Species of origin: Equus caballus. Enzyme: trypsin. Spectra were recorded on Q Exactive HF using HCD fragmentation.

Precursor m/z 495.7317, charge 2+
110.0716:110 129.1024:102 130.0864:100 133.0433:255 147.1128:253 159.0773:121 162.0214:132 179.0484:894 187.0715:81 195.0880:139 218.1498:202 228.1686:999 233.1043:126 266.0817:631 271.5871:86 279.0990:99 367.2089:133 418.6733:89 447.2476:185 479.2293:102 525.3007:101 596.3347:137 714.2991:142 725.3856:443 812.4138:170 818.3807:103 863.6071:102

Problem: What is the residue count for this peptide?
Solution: Length: 9 residues.

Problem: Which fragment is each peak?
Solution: y1 179.05; y2 266.08; b7 725.39; imm C(cam) 133.04; b8 812.41; b6 596.33; b5 525.30

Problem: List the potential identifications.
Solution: KPVAEAESC(cam) - 0.99

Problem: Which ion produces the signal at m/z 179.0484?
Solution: m/z 179.0484 is identified as y1, representing the last residue (C), charge 1+.

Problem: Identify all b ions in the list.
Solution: b5, b6, b7 and b8.

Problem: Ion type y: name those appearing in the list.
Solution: y1 and y2.